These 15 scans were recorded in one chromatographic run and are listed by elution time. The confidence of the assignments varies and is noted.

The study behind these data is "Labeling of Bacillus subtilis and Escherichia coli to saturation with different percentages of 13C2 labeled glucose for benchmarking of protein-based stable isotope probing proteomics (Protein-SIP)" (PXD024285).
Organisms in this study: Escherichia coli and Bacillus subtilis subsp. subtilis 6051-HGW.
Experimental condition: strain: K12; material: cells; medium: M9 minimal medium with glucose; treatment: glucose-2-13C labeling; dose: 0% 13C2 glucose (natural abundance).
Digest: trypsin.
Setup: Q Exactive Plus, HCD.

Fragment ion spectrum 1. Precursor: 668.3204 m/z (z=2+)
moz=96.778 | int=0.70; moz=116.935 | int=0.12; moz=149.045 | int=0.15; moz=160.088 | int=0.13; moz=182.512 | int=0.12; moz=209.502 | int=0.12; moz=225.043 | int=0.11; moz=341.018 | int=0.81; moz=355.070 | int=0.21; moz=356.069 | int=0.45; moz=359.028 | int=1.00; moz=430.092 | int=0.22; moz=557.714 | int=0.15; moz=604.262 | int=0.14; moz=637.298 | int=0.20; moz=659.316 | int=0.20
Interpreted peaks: none
Best hit: unidentified

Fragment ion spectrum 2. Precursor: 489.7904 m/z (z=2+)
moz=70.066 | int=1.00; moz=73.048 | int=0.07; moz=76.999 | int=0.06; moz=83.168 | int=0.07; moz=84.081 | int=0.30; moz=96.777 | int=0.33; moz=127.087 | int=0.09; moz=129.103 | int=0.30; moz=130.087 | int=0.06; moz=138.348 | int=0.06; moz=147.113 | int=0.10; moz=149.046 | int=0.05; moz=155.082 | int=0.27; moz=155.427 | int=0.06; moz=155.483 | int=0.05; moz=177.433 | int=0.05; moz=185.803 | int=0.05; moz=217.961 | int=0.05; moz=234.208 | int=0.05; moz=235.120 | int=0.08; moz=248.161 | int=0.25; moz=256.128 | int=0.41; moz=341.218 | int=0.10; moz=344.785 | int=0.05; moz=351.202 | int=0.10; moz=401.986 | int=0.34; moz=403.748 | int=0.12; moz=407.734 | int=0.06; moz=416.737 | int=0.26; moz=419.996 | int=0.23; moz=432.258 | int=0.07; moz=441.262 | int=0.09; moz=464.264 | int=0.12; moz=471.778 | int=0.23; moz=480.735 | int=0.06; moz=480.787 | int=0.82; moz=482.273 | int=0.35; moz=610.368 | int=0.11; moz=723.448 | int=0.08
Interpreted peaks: y1 +K (147.11), y2 +T (248.16), y4 +PH (482.27), y5 +K (610.37), y6 +I (723.45), y8++ +GT (441.26), b2 +PG (155.08), b3 +T (256.13), b8++ (416.74), y1-H2O (129.10), y1-NH3 (130.09), y4-H2O (464.26), y7-H2O++ (403.75), y8-H2O++ (432.26), b4-H2O (351.20), b8-H2O++ (407.73), a2 (127.09), precursor-H2O++ (480.79), PH internal (235.12), P immonium (70.07), K-NH3 immonium (84.08)
Best hit: PGTIKPHTK
Reliability: fairly confident
Chemical formula: C44H75N13O12 | Calculated mass: 977.5658 Da | Intensity explained: 72% | Order not fixed by the main ion series: P6-H7

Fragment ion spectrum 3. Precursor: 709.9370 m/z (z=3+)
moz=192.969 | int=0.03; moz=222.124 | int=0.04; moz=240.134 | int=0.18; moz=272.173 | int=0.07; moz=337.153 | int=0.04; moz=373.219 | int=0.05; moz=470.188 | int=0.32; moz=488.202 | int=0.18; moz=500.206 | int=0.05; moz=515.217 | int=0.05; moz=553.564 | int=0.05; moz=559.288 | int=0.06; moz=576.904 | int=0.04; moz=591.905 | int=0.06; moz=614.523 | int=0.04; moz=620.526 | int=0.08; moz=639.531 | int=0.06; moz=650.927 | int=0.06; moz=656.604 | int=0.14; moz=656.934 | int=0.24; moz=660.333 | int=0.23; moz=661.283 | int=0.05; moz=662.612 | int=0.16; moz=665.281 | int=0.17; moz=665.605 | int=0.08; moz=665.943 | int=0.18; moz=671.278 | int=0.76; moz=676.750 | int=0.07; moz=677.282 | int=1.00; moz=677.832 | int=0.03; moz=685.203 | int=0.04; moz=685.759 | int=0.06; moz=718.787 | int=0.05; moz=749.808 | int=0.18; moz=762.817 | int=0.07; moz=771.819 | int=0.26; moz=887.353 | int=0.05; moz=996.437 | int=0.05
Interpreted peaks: none
Best hit: unassigned

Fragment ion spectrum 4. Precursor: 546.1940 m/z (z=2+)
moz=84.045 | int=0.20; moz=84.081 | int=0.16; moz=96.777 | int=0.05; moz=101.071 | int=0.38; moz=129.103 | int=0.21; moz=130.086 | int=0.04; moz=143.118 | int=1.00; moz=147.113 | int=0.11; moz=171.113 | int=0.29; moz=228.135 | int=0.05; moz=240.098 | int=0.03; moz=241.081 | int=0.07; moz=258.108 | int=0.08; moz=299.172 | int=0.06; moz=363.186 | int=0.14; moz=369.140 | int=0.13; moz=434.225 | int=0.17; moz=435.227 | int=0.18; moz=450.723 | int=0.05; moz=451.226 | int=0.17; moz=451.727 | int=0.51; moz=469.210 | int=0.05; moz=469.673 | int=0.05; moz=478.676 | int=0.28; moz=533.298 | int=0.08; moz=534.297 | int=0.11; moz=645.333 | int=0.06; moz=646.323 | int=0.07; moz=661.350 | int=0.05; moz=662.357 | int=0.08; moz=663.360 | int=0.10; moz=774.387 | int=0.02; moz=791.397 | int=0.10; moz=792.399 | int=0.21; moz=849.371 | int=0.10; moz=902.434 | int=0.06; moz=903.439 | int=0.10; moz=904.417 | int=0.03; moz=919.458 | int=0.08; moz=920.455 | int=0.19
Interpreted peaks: none
Best hit: no confident match

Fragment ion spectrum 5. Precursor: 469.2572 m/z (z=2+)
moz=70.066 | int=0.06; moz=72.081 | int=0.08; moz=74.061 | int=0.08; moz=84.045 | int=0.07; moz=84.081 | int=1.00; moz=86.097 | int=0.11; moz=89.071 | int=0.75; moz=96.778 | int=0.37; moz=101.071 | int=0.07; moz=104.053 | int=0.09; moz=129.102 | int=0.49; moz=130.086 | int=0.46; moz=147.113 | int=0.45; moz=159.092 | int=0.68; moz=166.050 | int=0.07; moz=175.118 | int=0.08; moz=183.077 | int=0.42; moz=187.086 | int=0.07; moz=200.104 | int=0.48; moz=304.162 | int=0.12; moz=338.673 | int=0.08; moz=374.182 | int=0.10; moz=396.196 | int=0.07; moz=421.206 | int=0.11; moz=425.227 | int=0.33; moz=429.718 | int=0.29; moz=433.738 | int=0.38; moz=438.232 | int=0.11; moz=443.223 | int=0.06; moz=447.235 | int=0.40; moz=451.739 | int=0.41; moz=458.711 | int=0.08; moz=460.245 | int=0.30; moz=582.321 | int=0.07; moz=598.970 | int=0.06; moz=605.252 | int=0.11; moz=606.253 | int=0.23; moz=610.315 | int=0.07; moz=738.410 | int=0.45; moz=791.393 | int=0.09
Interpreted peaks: none
Best hit: no peptide assigned

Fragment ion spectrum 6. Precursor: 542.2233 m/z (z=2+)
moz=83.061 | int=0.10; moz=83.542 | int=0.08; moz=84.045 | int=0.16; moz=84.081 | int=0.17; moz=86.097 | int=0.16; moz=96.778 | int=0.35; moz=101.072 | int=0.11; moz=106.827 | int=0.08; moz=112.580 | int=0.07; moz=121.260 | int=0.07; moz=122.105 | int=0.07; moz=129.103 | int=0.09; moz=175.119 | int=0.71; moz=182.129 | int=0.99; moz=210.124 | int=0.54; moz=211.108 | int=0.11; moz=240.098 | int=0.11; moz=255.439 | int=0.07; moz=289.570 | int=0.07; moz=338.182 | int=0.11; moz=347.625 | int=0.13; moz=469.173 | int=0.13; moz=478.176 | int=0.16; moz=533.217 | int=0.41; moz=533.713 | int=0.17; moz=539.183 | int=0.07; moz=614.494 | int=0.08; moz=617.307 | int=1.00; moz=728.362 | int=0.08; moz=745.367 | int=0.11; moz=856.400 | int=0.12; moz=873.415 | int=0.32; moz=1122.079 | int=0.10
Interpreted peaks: none
Best hit: unknown

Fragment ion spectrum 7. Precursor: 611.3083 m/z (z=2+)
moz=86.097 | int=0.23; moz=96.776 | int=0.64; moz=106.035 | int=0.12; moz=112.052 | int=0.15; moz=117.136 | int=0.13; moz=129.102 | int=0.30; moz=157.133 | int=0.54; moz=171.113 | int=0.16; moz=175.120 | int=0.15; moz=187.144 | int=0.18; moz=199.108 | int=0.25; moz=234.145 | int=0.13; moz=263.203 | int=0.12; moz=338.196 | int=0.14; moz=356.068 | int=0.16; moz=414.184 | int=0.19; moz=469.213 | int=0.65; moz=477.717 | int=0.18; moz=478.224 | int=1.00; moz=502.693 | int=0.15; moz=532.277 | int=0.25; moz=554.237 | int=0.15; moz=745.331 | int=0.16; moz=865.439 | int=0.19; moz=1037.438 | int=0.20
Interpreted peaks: none
Best hit: unassigned

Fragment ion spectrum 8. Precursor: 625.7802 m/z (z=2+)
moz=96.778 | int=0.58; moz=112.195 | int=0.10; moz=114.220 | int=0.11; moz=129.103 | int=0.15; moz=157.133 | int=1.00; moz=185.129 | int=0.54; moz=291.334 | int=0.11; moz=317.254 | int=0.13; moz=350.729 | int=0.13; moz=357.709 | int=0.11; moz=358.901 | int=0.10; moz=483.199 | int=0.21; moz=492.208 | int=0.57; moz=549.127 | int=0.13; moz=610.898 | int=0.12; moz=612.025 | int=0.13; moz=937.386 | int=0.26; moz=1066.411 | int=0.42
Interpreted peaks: none
Best hit: unidentified

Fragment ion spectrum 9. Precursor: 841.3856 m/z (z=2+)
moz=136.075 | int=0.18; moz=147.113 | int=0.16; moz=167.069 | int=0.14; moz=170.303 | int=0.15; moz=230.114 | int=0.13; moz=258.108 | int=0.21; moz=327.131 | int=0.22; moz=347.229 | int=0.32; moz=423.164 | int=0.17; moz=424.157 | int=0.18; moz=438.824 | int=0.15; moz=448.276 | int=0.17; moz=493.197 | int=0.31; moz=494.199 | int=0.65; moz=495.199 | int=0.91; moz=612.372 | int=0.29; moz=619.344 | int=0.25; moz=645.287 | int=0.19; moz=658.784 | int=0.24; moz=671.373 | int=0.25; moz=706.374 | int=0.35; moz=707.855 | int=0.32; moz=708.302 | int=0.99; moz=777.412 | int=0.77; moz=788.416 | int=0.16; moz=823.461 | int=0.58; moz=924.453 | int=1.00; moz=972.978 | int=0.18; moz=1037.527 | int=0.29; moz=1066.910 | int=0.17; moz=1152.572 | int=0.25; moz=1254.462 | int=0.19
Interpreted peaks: none
Best hit: none found

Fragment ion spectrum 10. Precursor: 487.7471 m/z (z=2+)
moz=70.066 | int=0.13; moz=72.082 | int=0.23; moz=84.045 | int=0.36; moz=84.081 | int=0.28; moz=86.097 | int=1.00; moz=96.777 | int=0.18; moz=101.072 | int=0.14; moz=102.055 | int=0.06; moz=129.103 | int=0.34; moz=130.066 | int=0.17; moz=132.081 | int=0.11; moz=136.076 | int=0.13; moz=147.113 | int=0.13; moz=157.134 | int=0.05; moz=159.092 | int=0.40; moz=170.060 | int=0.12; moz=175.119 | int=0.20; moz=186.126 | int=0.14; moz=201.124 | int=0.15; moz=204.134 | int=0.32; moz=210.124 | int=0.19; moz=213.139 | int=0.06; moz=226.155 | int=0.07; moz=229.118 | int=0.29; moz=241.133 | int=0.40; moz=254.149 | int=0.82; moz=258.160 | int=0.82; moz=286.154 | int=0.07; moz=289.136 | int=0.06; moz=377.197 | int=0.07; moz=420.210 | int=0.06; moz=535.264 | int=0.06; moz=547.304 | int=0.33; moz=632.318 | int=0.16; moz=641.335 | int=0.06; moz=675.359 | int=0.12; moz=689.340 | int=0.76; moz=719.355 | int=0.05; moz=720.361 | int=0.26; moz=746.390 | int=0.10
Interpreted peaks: y1 +R (175.12), y4 +QMT (535.26), y5 +P (632.32), y6 +G (689.34), b2 +WV (286.15), a2 (258.16), VGP internal (254.15), P immonium (70.07), V immonium (72.08), Q-NH3 immonium (84.05), Q immonium (101.07), W immonium (159.09)
Best hit: WVGPQMTR
Reliability: leaning

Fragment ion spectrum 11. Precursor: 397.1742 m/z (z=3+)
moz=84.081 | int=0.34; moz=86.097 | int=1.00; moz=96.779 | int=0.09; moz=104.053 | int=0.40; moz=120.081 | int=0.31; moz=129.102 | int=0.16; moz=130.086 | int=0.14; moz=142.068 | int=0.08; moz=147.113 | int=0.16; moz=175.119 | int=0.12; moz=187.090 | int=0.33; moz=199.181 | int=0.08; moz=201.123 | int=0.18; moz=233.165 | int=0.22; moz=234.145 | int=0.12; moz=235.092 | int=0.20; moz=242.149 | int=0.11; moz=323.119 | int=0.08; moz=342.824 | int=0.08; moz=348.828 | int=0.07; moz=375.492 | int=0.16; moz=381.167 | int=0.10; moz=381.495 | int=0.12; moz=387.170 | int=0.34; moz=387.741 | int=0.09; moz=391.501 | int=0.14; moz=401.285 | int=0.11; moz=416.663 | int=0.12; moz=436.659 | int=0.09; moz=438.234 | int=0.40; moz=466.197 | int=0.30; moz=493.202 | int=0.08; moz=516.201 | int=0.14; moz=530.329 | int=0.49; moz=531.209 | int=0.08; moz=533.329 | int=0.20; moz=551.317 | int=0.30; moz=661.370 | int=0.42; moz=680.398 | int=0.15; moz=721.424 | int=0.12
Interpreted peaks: none
Best hit: unidentified

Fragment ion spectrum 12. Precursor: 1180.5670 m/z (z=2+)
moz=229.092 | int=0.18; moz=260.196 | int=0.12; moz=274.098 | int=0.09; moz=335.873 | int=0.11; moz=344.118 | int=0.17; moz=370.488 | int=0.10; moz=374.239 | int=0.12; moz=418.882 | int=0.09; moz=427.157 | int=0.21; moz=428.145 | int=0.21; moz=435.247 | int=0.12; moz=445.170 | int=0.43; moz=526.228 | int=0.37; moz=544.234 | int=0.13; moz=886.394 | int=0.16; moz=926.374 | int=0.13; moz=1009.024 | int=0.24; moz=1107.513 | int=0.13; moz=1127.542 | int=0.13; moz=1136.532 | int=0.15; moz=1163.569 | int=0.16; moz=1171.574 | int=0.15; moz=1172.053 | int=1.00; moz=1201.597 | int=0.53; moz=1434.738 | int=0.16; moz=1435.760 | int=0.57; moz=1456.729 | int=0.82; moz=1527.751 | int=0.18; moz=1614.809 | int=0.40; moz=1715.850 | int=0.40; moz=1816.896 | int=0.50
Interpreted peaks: none
Best hit: none found

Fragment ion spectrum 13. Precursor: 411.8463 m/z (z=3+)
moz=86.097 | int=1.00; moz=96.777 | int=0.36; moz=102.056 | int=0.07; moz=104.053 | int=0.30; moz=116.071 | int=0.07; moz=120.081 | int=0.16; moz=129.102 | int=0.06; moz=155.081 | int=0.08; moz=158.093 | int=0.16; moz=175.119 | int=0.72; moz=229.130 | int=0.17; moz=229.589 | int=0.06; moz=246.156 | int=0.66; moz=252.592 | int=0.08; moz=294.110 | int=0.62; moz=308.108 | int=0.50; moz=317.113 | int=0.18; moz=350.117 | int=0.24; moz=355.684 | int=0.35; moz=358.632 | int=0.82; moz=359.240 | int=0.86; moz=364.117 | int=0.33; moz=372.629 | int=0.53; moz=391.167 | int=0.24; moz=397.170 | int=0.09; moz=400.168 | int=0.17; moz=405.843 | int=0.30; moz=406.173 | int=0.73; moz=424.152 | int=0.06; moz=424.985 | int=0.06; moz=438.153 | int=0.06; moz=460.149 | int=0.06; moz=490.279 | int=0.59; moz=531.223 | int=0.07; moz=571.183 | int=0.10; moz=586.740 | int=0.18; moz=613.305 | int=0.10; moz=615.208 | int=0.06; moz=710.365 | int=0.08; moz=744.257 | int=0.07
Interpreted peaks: none
Best hit: not identified

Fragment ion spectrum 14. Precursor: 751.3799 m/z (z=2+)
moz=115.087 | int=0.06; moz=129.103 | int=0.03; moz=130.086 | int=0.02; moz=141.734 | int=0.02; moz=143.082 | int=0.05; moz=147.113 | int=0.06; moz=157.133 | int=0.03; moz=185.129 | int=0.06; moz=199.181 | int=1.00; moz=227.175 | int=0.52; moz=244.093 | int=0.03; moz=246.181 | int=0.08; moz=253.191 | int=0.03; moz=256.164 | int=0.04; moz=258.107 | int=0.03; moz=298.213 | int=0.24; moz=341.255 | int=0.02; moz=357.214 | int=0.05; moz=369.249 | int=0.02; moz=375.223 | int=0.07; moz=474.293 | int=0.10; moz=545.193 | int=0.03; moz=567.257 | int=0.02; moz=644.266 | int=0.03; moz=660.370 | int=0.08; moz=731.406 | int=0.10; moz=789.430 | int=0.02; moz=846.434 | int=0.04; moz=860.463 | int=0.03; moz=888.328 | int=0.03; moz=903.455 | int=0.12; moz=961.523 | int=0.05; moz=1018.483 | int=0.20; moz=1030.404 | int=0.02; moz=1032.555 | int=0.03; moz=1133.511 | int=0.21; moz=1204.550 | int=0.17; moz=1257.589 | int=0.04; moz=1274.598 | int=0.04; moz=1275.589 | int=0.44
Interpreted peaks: y1 +K (147.11), y5 (660.37), y6 +A (731.41), y7 +E (860.46), y1-H2O (129.10), y1-NH3 (130.09), y11-NH3 (1257.59)
Best hit: GIGAVDEEAVEREK
Reliability: leaning

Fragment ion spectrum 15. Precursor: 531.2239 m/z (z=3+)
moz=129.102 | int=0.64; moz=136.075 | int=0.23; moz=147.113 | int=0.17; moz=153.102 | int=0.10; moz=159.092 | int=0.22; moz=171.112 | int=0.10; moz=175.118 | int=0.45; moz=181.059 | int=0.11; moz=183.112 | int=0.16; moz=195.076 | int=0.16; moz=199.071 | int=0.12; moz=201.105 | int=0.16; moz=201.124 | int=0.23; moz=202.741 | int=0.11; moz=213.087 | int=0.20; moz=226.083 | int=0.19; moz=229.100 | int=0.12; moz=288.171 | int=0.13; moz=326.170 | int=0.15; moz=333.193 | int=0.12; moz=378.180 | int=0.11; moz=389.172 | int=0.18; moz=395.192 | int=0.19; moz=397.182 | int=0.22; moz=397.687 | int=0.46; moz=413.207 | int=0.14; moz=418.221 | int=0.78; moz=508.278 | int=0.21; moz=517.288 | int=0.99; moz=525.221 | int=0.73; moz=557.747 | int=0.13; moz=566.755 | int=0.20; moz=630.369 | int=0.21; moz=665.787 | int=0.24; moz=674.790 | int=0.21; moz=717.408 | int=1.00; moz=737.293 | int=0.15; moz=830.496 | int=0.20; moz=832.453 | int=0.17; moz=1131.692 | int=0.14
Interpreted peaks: none
Best hit: no confident match